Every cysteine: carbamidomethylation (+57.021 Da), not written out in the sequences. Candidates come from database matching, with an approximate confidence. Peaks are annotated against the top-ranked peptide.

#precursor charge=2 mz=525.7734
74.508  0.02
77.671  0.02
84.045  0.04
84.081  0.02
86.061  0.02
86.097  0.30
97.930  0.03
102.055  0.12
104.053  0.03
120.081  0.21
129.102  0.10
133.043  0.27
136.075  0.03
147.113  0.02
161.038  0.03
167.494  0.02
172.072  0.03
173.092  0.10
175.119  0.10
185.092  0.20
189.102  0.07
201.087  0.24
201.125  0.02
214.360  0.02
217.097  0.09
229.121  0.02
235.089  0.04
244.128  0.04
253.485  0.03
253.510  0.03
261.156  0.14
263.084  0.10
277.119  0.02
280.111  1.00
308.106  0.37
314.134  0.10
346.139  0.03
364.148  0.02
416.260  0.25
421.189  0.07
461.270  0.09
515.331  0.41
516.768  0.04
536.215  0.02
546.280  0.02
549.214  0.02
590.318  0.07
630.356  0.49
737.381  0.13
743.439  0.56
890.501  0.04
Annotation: 175.12: y1 +R, 416.26: y4 +GLA, 515.33: y5 +V, 630.36: y6 +D, 743.44: y7 +L, 890.50: y8 +F, 308.11: b2 +CF, 421.19: b3 +L, 536.22: b4 +D, 133.04: a1, 280.11: a2, 516.77: p-H2O 2+, 86.10: immonium L/I, 120.08: immonium F
Sequences that fit: {"CFLDVGLAR": "near certain"}
Modifications: only the fixed ones | Molecular formula: C46H75N13O13S | Calculated monoisotopic mass: 1049.5328 Da | Bond coverage: 6 of 8 | Neutral mass: 1049.532 Da | Stretches of unproven order: G6-A8

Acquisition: The sample is from Nematostella vectensis. Digested with trypsin. Source instrument: Q Exactive. These are deconvoluted peaks, so an ion of higher charge, the precursor included, can appear at its 1+ m/z.